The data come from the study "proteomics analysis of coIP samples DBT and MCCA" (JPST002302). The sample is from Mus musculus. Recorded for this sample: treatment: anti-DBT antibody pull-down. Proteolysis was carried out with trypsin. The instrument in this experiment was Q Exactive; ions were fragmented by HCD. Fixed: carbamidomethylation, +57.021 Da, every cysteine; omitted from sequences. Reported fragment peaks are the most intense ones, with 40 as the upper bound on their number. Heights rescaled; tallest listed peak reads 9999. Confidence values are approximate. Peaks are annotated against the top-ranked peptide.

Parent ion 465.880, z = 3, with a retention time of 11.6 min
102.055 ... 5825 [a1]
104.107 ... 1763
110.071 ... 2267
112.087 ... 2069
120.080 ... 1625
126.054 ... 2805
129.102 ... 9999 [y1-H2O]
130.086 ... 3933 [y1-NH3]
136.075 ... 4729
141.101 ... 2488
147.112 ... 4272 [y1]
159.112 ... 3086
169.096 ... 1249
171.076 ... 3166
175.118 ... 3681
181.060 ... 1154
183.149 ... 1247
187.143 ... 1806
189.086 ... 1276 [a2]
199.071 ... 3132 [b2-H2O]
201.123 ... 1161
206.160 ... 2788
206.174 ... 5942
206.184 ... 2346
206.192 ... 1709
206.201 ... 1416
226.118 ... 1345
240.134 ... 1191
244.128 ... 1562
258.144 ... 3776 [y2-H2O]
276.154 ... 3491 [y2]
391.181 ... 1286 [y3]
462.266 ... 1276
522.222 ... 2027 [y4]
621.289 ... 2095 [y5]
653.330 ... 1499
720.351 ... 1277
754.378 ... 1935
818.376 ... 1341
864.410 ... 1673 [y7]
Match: ESESVDKVMDQ[Deamidated]K 99%
Mods: deamidation on Q11 | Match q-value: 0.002 | Organism: Mus musculus | Stretches of unproven order: E1-V5, D6-K7